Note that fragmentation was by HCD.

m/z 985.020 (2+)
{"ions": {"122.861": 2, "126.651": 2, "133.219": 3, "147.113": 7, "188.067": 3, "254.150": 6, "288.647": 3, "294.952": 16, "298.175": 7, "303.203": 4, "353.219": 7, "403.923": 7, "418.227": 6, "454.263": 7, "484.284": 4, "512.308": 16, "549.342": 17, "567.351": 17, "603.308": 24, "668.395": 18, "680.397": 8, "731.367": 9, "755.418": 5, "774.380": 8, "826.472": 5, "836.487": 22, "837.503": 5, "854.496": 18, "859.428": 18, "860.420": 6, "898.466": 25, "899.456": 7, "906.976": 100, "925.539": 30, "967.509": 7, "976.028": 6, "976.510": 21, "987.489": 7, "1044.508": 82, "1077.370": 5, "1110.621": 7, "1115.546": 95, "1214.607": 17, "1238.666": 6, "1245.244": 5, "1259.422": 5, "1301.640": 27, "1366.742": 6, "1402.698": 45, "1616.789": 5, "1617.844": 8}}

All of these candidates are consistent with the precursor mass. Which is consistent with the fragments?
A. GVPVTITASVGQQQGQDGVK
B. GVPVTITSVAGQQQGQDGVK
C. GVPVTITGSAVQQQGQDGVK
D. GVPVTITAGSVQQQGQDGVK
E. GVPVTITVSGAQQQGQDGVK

Which one? B, GVPVTITSVAGQQQGQDGVK.

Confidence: very strong
Annotated peaks: {"y1": 147.11, "b3": 254.15, "PVT internal": 298.18, "y3": 303.20, "b4": 353.22, "y4": 418.23, "b5": 454.26, "PVTIT internal": 512.31, "b6-H2O": 549.34, "b6": 567.35, "y6": 603.31, "b7": 668.40, "y7": 731.37, "b8": 755.42, "b9-H2O": 836.49, "b9": 854.50, "y8": 859.43, "y18-NH3 2+": 898.47, "y18 2+": 906.98, "b10": 925.54, "precursor-H2O 2+": 976.03, "precursor-NH3 2+": 976.51, "y9": 987.49, "y10": 1044.51, "b12": 1110.62, "y11": 1115.55, "y12": 1214.61, "b13": 1238.67, "y13": 1301.64, "b14": 1366.74, "y14": 1402.70}